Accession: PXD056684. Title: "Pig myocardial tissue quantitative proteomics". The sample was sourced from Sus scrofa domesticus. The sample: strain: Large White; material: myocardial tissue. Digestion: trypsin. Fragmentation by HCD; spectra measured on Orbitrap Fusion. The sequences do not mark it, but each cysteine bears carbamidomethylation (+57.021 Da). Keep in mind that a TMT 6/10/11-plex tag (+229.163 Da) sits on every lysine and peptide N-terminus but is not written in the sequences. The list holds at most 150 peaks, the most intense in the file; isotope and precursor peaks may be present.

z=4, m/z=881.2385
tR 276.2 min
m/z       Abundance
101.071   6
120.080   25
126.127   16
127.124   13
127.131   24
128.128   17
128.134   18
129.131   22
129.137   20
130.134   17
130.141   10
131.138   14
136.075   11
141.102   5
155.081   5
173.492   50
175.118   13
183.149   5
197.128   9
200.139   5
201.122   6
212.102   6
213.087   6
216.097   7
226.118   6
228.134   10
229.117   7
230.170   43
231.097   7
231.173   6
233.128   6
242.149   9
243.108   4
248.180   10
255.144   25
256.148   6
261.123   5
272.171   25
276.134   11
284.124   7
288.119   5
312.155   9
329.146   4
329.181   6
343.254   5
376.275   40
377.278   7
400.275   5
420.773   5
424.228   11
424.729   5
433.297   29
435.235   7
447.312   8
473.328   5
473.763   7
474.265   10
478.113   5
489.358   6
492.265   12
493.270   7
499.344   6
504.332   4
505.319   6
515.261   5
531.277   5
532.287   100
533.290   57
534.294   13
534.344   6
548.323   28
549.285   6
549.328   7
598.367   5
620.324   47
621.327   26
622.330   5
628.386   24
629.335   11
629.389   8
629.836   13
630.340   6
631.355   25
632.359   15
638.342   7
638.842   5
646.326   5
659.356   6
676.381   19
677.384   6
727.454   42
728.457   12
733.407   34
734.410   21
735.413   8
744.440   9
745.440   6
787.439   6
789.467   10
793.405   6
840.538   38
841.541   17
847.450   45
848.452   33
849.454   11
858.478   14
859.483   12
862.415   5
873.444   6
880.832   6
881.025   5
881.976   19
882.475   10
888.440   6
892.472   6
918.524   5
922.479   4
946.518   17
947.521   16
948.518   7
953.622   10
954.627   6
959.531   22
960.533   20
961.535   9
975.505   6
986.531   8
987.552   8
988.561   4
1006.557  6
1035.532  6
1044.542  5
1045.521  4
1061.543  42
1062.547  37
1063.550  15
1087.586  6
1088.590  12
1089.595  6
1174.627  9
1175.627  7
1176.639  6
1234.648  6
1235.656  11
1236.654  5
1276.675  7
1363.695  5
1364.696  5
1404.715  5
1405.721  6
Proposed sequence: GLVEVIIQNLTEDDKGSYTAQLQDGK, probability 90%
PTMs: only the fixed ones
Molecular formula: C146[13C]12H260N35[15N]3O51
Calculated mass: 3520.9233 Da
Intensity explained: 30%
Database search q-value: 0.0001
Protein match: Myomesin-3 (MYOM3, A0A4X1VZ22)
Protein's organism: Sus scrofa
Precursor neutral mass: 3520.925 Da
Order not shown by the fragments: G1-L2, Q8-Q21
Labelled peaks:
101.071,imm(Q)
126.127,reporter ion
127.124,reporter ion
127.131,reporter ion
128.128,reporter ion
128.134,reporter ion
129.131,reporter ion
129.137,reporter ion
130.134,reporter ion
130.141,reporter ion
131.138,reporter ion
136.075,imm(Y)
230.170,intact tag
231.173,intact tag 13C
329.181,int(NLT)
376.275,y1
377.278,y1 13C
400.275,b2
433.297,y2
499.344,b3
548.323,y3
549.328,y3 13C
628.386,b4
629.389,b4 13C
659.356,y4-NH3
676.381,y4
677.384,y4 13C
727.454,b5
728.457,b5 13C
789.467,y5
840.538,b6
841.541,b6 13C
953.622,b7
954.627,b7 13C
1235.656,y9-NH3
1236.654,y9-NH3 13C
Likely interfering peptide: FDGALNVDLTEFQTNLVPYPR (3+, m/z 880.13): y1 175.118, y2 272.171, y3 435.235, b2 492.265, y4 532.287, b3 549.285, b4 620.324, y5 631.355, b5 733.407, y6 744.440, b6 847.450, y7 858.478, b7 946.518, y8 959.531, b8 1061.543, y9 1087.586, b9 1174.627, y10 1234.648, y11 1363.695, b11 1404.715